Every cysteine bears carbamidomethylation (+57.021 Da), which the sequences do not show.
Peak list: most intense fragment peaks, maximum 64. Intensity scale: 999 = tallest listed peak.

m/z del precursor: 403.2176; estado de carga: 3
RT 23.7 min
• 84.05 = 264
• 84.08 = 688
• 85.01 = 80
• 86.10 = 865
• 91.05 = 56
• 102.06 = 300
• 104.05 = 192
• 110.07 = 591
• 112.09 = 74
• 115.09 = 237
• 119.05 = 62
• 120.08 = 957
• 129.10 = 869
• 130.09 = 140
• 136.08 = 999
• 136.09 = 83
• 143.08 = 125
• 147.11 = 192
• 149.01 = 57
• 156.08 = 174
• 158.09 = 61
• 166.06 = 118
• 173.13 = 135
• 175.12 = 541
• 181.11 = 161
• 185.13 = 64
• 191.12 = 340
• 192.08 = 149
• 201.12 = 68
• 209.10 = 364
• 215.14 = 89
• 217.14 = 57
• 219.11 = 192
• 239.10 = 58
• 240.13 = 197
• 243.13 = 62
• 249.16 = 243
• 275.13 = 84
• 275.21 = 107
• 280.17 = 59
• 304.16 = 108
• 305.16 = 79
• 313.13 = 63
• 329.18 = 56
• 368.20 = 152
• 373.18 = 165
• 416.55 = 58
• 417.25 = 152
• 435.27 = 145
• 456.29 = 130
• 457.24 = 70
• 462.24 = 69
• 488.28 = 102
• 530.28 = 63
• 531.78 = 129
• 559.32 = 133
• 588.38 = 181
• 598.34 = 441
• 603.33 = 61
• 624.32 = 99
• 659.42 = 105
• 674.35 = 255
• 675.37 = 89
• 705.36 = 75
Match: YIEKDAALER
Match confidence: 99%
Precursor error: +5.4 ppm
Explained intensity: 37%
Cleavages seen: 6 of 9
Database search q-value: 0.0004
Measured neutral mass: 1206.631 Da
Order not shown by the fragments: Y1-K4
Fragment ions:
84.05,immonium E-H2O
84.08,immonium K-NH3
86.10,immonium L/I
102.06,immonium E
112.09,immonium R-NH3
136.08,immonium Y
158.09,y(1)-NH3
175.12,y(1)
249.16,a(2)
280.17,y(5)²⁺
304.16,y(2)
417.25,y(3)
457.24,y(8)-H2O²⁺
488.28,y(4)
559.32,y(5)
674.35,y(6)

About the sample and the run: The study's record names Candidatus Kuenenia stuttgartensis and Candidatus Brocadia sapporoensis. Protease: trypsin. Acquired on Q Exactive with HCD.